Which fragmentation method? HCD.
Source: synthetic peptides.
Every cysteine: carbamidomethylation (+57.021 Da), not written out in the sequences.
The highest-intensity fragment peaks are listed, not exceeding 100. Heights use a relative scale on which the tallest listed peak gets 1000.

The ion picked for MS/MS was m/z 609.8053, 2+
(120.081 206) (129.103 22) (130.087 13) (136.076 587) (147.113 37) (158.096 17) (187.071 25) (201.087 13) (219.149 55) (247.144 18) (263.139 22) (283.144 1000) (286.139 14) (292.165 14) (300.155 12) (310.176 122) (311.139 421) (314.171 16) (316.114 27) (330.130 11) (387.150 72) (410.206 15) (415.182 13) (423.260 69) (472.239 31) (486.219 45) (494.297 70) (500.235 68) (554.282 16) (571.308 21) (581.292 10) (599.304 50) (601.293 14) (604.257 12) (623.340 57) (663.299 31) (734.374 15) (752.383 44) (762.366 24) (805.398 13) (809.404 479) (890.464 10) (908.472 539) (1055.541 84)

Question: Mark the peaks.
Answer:
147.113  y1
310.176  y2
423.260  y3
494.297  y4
623.340  y5
752.383  y6
809.404  y7
908.472  y8
1055.541  y9
311.139  b2
410.206  b3
129.103  y1-H2O
130.087  y1-NH3
292.165  y2-H2O
734.374  y6-H2O
890.464  y8-H2O
283.144  a2
601.293  precursor-NH3++
187.071  int GE
201.087  int EA
219.149  int FV-CO
247.144  int FV
286.139  int VGE
314.171  int EAL
316.114  int GEE
330.130  int EEA
387.150  int GEEA
415.182  int VGEE
120.081  F immonium
136.076  Y immonium

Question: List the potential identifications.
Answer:
#1 YFVGEEALYK: 99%